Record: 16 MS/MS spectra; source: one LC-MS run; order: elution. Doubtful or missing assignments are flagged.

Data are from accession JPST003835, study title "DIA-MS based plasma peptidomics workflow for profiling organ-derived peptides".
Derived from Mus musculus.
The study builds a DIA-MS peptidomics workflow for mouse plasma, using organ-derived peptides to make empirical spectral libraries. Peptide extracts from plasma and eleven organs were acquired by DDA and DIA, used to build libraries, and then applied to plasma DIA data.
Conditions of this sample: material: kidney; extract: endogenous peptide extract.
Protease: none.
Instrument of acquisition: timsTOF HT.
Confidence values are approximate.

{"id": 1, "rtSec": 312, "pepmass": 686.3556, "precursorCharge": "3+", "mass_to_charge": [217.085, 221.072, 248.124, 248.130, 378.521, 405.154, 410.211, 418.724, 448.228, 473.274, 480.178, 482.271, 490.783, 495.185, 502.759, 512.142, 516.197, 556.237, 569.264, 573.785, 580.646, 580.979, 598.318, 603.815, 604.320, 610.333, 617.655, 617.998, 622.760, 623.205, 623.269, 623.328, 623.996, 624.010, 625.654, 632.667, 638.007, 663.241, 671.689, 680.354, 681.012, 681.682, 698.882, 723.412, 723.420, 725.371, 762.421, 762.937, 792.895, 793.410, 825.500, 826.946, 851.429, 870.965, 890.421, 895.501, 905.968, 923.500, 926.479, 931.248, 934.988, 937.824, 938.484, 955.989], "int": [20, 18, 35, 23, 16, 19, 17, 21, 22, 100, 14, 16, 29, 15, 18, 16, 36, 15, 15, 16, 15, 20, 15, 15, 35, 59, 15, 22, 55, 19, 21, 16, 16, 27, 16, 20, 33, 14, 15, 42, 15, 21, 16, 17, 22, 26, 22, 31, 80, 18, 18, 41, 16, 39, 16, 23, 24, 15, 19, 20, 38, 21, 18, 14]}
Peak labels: 248.124 = y2+, 473.274 = y4+, 610.333 = y5+, 723.412 = y6+, 490.783 = y8++, 762.421 = y13++, 826.946 = y14++, 580.646 = y15+++, 934.988 = y16++, 405.154 = b4+, 792.895 = b14++, 955.989 = b17++, 482.271 = y8-NH3++, 926.479 = y16-NH3++, 516.197 = b5-H2O+, 680.354 = precursor-H2O+++, 580.979 = y15+++ 13C
Possible sequences:
1. STESEKSAKEKELHPKTQ (prob. 0.99)
Precursor mass error: +0.6 ppm; Matched intensity: 39%; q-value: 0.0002; Taxon: Mus musculus; Measured neutral mass: 2056.045 Da

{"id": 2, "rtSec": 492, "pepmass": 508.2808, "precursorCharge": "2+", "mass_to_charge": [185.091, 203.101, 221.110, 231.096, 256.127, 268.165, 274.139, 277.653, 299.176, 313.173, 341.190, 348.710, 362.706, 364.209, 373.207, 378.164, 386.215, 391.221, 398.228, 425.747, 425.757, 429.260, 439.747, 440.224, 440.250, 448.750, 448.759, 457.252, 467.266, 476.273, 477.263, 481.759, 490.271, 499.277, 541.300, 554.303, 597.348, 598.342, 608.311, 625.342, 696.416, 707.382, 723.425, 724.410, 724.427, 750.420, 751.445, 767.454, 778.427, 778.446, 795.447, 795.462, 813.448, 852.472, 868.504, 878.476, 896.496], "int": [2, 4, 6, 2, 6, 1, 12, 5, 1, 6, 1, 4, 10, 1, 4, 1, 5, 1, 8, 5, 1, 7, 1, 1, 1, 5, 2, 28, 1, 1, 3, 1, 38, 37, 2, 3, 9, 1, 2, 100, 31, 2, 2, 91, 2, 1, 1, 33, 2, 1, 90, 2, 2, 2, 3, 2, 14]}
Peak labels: 221.110 = y2+, 391.221 = y4+, 386.215 = b3+, 457.252 = b4+, 554.303 = b5+, 277.653 = b5++, 625.342 = b6+, 313.173 = b6++, 724.410 = b7+, 362.706 = b7++, 795.447 = b8+, 398.228 = b8++, 896.496 = b9+, 448.750 = b9++, 203.101 = y2-H2O+, 274.139 = y3-H2O+, 373.207 = y4-H2O+, 541.300 = y6-H2O+, 440.224 = b4-NH3+, 608.311 = b6-NH3+, 707.382 = b7-NH3+, 778.427 = b8-NH3+, 878.476 = b9-H2O+, 439.747 = b9-H2O++, 429.260 = a4+, 597.348 = a6+, 696.416 = a7+, 767.454 = a8+, 868.504 = a9+, 499.277 = precursor-H2O++, 268.165 = PAV internal, 440.250 = PAVAT internal
Possible sequences:
1. RTQAPAVATT (prob. 0.99)
Precursor mass error: +1.2 ppm; Matched intensity: 86%; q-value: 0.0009; Taxon: Mus musculus; Measured neutral mass: 1014.547 Da

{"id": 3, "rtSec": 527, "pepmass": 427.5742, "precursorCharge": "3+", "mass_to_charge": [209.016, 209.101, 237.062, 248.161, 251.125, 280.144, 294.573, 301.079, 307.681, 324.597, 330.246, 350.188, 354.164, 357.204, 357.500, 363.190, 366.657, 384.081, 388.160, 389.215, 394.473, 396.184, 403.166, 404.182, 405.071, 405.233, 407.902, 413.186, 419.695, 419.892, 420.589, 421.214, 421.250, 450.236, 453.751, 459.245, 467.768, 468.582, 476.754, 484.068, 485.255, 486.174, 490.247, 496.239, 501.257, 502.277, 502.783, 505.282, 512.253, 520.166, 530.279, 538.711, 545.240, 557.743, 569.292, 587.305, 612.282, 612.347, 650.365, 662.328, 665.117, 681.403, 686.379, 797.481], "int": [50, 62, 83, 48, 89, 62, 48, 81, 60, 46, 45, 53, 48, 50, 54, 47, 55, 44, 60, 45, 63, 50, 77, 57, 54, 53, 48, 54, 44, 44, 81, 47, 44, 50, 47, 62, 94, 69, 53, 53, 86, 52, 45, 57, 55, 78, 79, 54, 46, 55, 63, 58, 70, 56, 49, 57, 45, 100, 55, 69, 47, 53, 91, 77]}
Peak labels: 248.161 = y2+, 612.347 = y5+, 502.783 = y9++, 485.255 = b4+
Possible sequences:
1. YLAHAIHQVTK (prob. 0.80)
Measured neutral mass: 1279.701 Da

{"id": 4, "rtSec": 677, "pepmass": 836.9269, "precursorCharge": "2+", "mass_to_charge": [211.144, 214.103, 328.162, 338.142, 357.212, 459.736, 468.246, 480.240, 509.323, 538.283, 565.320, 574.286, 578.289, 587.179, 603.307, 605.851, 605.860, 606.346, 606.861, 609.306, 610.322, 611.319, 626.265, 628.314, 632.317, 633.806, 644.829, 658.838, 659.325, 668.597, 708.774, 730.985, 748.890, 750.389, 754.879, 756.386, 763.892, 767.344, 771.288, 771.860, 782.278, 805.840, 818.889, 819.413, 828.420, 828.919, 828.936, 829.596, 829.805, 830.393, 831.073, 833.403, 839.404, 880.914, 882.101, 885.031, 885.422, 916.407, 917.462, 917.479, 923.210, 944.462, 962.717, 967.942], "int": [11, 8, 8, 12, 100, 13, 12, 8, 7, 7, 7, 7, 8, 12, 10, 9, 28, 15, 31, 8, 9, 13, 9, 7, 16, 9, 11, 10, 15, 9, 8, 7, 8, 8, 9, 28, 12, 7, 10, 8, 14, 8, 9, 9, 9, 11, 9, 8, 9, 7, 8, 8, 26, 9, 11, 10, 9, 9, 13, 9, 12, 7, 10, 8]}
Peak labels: 357.212 = y3+, 659.325 = y6+, 756.386 = y7+, 574.286 = b7+, 917.462 = b10+, 658.838 = b14++, 763.892 = b16++, 468.246 = y4-NH3+, 754.879 = b16-H2O++, 828.420 = precursor-NH3++, 610.322 = PSSQPL internal, 828.919 = precursor-NH3++ 13C
Possible sequences:
1. AASGSSLKSQPSSQPLQ (prob. 0.90)
Precursor mass error: -2.1 ppm; Matched intensity: 30%; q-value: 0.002; Taxon: Mus musculus; Measured neutral mass: 1671.839 Da

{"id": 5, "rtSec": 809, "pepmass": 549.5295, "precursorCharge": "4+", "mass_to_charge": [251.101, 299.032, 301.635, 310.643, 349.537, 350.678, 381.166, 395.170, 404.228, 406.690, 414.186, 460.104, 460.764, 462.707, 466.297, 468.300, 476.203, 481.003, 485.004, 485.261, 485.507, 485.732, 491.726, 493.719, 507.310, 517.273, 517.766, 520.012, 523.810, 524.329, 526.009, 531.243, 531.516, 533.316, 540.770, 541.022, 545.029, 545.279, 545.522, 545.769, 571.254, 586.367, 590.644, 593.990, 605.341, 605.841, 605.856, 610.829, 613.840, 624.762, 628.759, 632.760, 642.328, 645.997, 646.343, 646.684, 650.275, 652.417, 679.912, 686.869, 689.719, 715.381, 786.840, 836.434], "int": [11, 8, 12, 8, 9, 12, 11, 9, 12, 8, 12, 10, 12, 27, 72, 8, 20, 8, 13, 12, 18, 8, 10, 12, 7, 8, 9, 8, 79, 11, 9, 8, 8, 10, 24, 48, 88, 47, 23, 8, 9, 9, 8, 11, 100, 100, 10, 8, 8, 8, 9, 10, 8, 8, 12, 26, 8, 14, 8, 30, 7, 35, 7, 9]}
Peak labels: 466.297 = y7++, 523.810 = y8++, 349.537 = y8+++, 605.341 = y9++, 686.869 = y10++, 715.381 = y11++, 836.434 = y13++, 646.343 = y15+++, 493.719 = b8++, 632.760 = b10++, 524.329 = y4-NH3+, 652.417 = y5-NH3+, 310.643 = b5-H2O++, 545.029 = precursor-H2O++++, 545.279 = precursor-NH3++++, 605.841 = y9++ 13C
Possible sequences:
1. EEHKNQGYYDYVKPRLR (prob. 0.90)
Precursor mass error: -1.4 ppm; Matched intensity: 53%; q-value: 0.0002; Taxon: Mus musculus; Measured neutral mass: 2194.089 Da

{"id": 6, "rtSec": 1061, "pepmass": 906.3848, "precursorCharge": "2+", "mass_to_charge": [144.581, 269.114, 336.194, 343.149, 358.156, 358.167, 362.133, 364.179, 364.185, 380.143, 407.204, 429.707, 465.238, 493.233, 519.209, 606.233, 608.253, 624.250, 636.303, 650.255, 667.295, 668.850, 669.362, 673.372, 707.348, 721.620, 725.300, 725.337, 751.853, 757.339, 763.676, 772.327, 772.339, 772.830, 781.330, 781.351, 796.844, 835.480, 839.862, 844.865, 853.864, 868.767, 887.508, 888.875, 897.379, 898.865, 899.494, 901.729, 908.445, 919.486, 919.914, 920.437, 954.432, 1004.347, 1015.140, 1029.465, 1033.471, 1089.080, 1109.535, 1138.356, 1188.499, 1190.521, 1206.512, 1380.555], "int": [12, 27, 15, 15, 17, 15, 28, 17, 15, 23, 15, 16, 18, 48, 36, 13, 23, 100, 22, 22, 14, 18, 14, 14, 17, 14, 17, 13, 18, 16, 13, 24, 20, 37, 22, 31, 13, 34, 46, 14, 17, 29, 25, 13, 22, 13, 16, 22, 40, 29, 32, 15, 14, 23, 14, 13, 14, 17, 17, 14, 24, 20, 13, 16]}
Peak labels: 269.114 = y2+, 624.250 = y5+, 725.300 = y6+, 781.330 = y14++, 364.185 = b3+, 493.233 = b4+, 608.253 = b5+, 1188.499 = b11+, 772.327 = b14++, 853.864 = b15++, 380.143 = y3-H2O+, 606.233 = y5-H2O+, 844.865 = b15-H2O++, 336.194 = a3+, 897.379 = precursor-H2O++, 407.204 = PHAT internal, 519.209 = PEEY internal, 772.830 = b14++ 13C
Possible sequences:
1. YSIEDSSPHATPEEYS (prob. 0.99)
Precursor mass error: +0.9 ppm; Matched intensity: 36%; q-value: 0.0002; Taxon: Mus musculus; Measured neutral mass: 1810.755 Da

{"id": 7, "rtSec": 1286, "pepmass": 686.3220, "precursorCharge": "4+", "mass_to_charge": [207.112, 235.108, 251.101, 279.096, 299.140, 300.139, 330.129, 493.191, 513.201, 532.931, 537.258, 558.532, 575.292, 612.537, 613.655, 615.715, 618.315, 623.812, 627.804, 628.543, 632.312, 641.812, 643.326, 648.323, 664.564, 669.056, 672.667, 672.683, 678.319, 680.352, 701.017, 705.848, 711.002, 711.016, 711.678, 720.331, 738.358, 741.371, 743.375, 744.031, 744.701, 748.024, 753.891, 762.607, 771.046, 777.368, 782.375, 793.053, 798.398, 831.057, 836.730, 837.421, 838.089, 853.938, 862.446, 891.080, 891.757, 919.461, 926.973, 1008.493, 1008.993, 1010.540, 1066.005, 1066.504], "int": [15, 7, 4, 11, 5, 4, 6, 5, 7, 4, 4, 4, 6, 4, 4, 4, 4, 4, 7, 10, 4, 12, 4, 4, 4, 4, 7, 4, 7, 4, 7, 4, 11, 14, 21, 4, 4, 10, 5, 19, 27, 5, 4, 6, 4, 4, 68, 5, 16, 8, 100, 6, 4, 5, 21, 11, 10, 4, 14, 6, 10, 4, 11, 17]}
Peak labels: 641.812 = y10++, 705.848 = y11++, 741.371 = y12++, 798.398 = y13++, 862.446 = y14++, 575.292 = y14+++, 926.973 = y15++, 618.315 = y15+++, 1008.493 = y16++, 672.667 = y16+++, 1066.005 = y17++, 711.016 = y17+++, 744.031 = y18+++, 782.375 = y19+++, 836.730 = y20+++, 627.804 = y20++++, 891.080 = y21+++, 235.108 = b2+, 513.201 = b4+, 853.938 = y14-NH3++, 207.112 = a2+, 251.101 = YD-CO internal, 279.096 = YD internal, 330.129 = DVD internal, 493.191 = YDVD internal, 1008.993 = y16++ 13C, 1066.504 = y17++ 13C
Possible sequences:
1. AYYDVDYEKNAKGSNYWRNRVM (prob. 0.99)
Precursor mass error: -2.5 ppm; Matched intensity: 65%; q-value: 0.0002; Taxon: Mus musculus; Measured neutral mass: 2741.259 Da

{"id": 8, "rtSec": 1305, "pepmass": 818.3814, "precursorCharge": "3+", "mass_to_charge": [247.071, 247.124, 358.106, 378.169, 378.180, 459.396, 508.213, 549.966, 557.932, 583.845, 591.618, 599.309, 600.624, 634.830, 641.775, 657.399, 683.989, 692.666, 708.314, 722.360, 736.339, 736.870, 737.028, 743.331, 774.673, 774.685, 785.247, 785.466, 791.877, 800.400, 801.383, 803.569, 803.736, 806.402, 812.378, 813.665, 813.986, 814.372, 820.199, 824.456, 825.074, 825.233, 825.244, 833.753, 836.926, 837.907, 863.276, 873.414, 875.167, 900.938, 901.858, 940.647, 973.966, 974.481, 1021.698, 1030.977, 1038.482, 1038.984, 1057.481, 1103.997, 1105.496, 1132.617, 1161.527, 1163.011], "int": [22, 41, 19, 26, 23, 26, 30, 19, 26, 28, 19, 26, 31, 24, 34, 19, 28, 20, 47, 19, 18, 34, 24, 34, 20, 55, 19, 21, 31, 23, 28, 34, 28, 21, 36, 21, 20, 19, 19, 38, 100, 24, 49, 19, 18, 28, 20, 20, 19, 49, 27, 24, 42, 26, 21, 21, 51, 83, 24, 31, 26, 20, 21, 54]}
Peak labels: 378.169 = y3+, 873.414 = y15++, 708.314 = b6+, 973.966 = b17++, 1038.482 = b18++, 1103.997 = b19++, 1161.527 = b20++, 974.481 = b8-H2O+, 791.877 = b14-H2O++, 812.378 = precursor-H2O+++, 1038.984 = b18++ 13C
Possible sequences:
1. NLNNHDRKHAVGDEAQFEMDI (prob. 0.90)
Precursor mass error: +1.4 ppm; Matched intensity: 22%; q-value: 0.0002; Taxon: Mus musculus; Measured neutral mass: 2452.122 Da

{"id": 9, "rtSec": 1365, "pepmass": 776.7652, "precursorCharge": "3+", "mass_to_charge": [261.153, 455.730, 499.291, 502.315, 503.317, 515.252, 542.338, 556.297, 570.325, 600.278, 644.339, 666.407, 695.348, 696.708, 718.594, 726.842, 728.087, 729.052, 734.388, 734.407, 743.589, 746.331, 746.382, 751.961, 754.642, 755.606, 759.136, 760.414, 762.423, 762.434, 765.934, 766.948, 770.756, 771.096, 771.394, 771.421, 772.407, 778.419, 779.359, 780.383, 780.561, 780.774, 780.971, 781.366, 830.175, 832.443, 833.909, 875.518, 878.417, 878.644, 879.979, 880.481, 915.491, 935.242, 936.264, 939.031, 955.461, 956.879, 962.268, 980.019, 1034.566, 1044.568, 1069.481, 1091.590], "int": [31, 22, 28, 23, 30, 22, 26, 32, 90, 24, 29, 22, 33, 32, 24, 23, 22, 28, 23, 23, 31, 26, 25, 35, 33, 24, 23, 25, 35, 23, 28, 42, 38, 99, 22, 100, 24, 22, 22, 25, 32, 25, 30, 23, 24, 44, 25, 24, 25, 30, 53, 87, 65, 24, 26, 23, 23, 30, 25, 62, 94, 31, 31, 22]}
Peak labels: 261.153 = y2+, 502.315 = y8++, 879.979 = y14++, 915.491 = y15++, 980.019 = y16++, 499.291 = b5+, 570.325 = b6+, 455.730 = b9++, 832.443 = b15++, 1034.566 = b18++, 1091.590 = b19++, 778.419 = b8-H2O+, 770.756 = precursor-H2O+++, 771.096 = precursor-NH3+++, 880.481 = y14++ 13C
Possible sequences:
1. AGLKEAPENWQTPKIYLKNK (prob. 0.90)
Precursor mass error: +4.3 ppm; Matched intensity: 36%; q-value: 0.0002; Taxon: Mus musculus; Measured neutral mass: 2327.274 Da

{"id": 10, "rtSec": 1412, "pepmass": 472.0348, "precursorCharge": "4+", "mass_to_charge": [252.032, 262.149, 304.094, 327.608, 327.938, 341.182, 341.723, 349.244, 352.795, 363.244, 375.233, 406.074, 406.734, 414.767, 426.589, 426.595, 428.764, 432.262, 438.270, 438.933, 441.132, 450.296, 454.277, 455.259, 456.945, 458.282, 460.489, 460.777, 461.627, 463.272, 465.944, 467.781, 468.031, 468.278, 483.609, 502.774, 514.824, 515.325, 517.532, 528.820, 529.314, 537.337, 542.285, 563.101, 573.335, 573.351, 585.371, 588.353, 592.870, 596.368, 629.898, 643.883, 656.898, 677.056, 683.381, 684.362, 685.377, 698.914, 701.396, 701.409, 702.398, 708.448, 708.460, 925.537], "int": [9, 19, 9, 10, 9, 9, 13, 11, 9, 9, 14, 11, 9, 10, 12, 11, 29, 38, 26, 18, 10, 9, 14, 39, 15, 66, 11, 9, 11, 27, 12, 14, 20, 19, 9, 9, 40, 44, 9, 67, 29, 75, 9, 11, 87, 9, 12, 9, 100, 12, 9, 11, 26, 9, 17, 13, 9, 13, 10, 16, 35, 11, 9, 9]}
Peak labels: 262.149 = y2+, 375.233 = y3+, 573.335 = y5+, 701.396 = y6+, 363.244 = b6++, 428.764 = b7++, 528.820 = b9++, 592.870 = b10++, 656.898 = b11++, 438.270 = b11+++, 454.277 = y4-H2O+, 455.259 = y4-NH3+, 683.381 = y6-H2O+, 684.362 = y6-NH3+, 406.734 = y7-NH3++, 708.448 = b6-NH3+, 925.537 = b8-H2O+, 463.272 = b8-H2O++, 698.914 = b12-NH3++, 467.781 = precursor-NH3++++, 468.031 = precursor-NH3++++ 13C, 468.278 = precursor-NH3++++ 13C2
Possible sequences:
1. RLRSVLMSLKQTPLSR (prob. 0.90)
Precursor mass error: +0.5 ppm; Matched intensity: 46%; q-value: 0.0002; Taxon: Mus musculus; Measured neutral mass: 1884.110 Da

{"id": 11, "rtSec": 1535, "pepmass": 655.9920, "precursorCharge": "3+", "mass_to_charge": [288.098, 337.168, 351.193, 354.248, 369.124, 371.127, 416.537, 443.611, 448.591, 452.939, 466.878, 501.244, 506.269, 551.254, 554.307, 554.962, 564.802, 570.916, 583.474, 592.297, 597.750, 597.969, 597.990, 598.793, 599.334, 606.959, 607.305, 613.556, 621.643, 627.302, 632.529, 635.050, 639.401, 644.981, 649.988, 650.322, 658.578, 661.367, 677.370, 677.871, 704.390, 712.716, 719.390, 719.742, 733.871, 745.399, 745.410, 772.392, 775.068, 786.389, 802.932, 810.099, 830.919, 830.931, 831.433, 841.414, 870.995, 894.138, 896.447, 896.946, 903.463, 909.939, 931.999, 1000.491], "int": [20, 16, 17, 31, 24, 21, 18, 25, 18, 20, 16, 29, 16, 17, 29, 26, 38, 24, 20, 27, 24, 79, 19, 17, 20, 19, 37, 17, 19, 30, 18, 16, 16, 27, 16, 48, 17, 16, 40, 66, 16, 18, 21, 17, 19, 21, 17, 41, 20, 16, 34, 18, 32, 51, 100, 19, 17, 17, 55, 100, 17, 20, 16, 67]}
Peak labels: 772.392 = y6+, 1000.491 = y8+, 564.802 = y9++, 677.370 = y11++, 830.931 = y14++, 896.447 = y15++, 597.969 = y15+++, 288.098 = b3-H2O+, 649.988 = precursor-H2O+++, 650.322 = precursor-NH3+++, 354.248 = PKK internal, 831.433 = y14++ 13C, 896.946 = y15++ 13C
Possible sequences:
1. SSMGSYPKKPMSSYLRF (prob. 0.90)
Precursor mass error: +2.7 ppm; Matched intensity: 38%; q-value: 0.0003; Taxon: Mus musculus; Measured neutral mass: 1964.954 Da

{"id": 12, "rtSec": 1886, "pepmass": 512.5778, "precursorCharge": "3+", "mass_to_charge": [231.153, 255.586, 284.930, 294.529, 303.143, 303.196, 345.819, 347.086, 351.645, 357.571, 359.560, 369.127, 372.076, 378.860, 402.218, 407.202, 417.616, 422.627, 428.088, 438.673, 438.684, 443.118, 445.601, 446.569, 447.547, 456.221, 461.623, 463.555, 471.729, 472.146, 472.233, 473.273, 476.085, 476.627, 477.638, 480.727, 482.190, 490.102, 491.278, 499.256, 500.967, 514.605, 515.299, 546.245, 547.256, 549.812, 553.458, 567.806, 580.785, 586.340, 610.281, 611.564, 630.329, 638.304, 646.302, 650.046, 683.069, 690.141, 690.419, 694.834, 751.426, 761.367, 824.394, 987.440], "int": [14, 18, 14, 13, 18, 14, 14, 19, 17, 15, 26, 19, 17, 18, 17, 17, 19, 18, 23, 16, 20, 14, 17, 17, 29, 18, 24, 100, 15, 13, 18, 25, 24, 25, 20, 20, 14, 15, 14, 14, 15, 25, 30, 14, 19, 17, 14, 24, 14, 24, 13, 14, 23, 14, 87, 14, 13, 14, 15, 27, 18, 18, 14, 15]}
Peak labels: 303.143 = y2+, 402.218 = y3+, 515.299 = y4+, 630.329 = y5+, 761.367 = y6+, 646.302 = y11++, 694.834 = y12++, 463.555 = y12+++
Possible sequences:
1. FPDGTKEMDIVFH (prob. 0.99)
Precursor mass error: -0.7 ppm; Matched intensity: 25%; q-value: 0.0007; Taxon: Mus musculus; Measured neutral mass: 1534.712 Da

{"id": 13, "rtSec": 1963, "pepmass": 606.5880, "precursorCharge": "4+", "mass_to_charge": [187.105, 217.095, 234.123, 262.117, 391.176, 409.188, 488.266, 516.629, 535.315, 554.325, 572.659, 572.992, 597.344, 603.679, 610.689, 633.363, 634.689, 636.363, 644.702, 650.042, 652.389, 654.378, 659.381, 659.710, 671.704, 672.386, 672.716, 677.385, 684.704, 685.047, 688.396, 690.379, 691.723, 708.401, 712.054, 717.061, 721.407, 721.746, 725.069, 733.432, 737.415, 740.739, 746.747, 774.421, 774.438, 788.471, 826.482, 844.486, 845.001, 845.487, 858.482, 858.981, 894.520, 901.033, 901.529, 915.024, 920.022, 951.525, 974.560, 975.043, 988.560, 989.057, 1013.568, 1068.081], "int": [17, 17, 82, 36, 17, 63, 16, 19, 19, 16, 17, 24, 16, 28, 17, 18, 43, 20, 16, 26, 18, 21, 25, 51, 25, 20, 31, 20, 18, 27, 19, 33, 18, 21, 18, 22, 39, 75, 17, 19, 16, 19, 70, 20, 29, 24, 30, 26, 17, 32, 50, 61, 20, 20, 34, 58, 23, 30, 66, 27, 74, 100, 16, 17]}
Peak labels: 187.105 = y2+, 894.520 = y17++, 951.525 = y18++, 634.689 = y18+++, 672.386 = y19+++, 721.407 = y20+++, 262.117 = b2+, 409.188 = b3+, 845.487 = b14++, 690.379 = b18+++, 391.176 = b3-H2O+, 234.123 = a2+, 672.716 = y19+++ 13C, 721.746 = y20+++ 13C
Possible sequences:
1. NFFINHLLPRALRPGQHGPAPA (prob. 0.90)
Precursor mass error: +3.9 ppm; Matched intensity: 28%; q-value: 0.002; Taxon: Mus musculus; Measured neutral mass: 2422.323 Da

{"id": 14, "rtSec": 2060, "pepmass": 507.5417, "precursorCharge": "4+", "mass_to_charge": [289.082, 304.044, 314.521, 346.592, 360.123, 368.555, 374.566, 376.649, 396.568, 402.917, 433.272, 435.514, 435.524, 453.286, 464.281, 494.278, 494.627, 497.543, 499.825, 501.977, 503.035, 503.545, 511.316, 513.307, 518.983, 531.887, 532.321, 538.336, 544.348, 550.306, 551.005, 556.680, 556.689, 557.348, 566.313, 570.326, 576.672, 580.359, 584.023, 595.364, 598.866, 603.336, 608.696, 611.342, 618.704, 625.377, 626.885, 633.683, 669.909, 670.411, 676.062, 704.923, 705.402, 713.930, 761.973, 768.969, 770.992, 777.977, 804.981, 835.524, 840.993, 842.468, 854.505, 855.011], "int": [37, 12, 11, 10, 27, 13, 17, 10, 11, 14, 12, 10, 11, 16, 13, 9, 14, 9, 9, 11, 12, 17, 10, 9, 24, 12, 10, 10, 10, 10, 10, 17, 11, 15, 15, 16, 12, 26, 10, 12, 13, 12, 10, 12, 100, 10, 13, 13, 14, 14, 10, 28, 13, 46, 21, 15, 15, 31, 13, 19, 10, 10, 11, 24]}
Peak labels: 670.411 = y13++, 713.930 = y14++, 777.977 = y15++, 518.983 = y15+++, 556.680 = y16+++, 580.359 = y17+++, 435.524 = y17++++, 618.704 = y18+++, 464.281 = y18++++, 289.082 = b2+, 360.123 = b3+, 566.313 = b16+++, 854.505 = y8-NH3+, 704.923 = y14-H2O++, 768.969 = y15-H2O++, 503.035 = precursor-H2O++++
Possible sequences:
1. (+42.01)-MDALKSAGRALIRSPSLAK (prob. 0.90)
Precursor mass error: +1.0 ppm; Matched intensity: 42%; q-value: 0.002; Taxon: Mus musculus; Measured neutral mass: 2026.138 Da

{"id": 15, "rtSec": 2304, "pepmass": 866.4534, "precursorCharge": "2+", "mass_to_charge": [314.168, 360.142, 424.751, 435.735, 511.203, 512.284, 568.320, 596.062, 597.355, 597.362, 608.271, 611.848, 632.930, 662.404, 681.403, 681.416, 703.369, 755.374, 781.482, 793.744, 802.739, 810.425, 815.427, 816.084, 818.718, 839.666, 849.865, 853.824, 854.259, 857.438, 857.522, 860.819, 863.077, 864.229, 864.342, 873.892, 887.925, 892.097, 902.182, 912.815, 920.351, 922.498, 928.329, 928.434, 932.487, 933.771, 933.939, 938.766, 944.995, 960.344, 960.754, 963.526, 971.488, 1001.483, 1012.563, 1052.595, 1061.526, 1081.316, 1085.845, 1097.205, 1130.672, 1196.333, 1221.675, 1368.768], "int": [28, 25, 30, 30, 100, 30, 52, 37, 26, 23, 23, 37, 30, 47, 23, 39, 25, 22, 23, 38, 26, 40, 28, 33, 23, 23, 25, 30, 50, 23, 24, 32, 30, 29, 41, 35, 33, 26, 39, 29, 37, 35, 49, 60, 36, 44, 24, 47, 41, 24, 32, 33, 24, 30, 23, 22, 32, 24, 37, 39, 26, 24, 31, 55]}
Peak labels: 511.203 = y4+, 568.320 = b6+, 681.403 = b7+, 512.284 = b10++, 1368.768 = b13+, 857.438 = precursor-H2O++
Possible sequences:
1. GSRGPLLVQDVVFTDE (prob. 0.90)
Precursor mass error: +4.8 ppm; Matched intensity: 13%; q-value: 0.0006; Taxon: Mus musculus; Measured neutral mass: 1730.892 Da

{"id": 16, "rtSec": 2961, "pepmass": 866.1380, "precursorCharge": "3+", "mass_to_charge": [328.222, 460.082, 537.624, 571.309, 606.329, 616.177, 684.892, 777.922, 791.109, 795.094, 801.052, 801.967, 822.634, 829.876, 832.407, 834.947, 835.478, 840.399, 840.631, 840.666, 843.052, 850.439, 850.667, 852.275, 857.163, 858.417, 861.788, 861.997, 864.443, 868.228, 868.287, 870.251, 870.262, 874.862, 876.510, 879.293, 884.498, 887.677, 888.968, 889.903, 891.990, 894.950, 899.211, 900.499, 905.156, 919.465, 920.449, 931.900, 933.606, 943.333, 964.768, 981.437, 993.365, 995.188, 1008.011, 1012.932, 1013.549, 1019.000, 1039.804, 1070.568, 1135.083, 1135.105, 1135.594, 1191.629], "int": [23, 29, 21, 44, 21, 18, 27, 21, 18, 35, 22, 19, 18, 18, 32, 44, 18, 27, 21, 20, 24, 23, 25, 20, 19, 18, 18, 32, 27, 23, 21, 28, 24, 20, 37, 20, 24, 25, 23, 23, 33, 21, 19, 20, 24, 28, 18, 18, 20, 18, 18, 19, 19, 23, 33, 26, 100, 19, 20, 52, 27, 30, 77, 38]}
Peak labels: 684.892 = y12++, 777.922 = y14++, 834.947 = y15++, 1013.549 = y18++, 1070.568 = y19++, 1135.083 = y20++, 1191.629 = y21++, 328.222 = b3+, 571.309 = b5+
Possible sequences:
1. TIIENPFLNGEVIRLDGAIRMQP (prob. 0.90)
Precursor mass error: +3.0 ppm; Matched intensity: 22%; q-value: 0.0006; Taxon: Mus musculus; Measured neutral mass: 2595.392 Da